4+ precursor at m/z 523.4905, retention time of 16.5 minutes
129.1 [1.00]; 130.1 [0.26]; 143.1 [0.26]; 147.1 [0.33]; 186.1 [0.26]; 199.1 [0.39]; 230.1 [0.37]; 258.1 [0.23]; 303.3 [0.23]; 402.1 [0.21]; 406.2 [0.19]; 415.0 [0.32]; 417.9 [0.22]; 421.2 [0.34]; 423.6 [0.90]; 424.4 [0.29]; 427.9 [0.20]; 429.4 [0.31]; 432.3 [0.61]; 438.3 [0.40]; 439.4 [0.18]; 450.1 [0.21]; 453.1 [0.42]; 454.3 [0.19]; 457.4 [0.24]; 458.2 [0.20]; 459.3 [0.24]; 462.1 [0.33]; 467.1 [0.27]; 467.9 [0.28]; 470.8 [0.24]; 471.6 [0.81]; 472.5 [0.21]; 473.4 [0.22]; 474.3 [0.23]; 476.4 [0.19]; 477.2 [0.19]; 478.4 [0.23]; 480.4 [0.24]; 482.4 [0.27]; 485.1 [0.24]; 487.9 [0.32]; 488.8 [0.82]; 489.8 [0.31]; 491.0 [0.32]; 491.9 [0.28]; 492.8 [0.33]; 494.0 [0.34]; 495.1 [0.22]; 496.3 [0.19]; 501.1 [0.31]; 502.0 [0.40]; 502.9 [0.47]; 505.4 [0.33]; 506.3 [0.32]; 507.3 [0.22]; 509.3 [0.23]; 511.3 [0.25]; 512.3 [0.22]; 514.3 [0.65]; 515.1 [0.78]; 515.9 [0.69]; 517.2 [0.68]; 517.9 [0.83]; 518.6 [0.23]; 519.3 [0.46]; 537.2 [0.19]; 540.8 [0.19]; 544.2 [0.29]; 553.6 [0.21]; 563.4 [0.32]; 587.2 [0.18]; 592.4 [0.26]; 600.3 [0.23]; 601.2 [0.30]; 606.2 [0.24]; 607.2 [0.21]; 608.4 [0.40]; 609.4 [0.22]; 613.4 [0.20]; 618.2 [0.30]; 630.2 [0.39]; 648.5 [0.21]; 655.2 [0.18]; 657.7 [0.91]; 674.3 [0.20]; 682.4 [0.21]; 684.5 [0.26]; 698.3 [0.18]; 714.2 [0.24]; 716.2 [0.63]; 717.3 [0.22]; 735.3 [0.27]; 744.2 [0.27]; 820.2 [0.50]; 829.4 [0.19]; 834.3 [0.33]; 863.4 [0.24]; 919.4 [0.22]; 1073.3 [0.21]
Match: DRDENNNQEIQESSEKR, 99%
Modifications: none | Chemical formula: C80H131N29O37 | Precursor mass error: +3.3 ppm | Intensity explained: 13% | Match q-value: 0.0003 | Residues the ladder does not order: D1-N5, N7-Q8, K16-R17
Labelled peaks:
- 303.3: y2
- 432.3: y3
- 519.3: y4
- 606.2: y5
- 735.3: y6
- 863.4: y7
- 488.8: y8²⁺
- 553.6: y9²⁺
- 674.3: y11²⁺
- 630.2: b5
- 744.2: b6
- 494.0: b8²⁺

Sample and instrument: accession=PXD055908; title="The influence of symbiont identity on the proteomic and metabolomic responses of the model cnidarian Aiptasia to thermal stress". Derived from Exaiptasia diaphana. Conditions of this sample: material: host tissue fraction (symbionts removed). The enzyme used for digestion was trypsin. The instrument was Orbitrap Fusion Lumos, and the fragmentation method was HCD. MS2 resolution: low (0.5 m/z tolerance).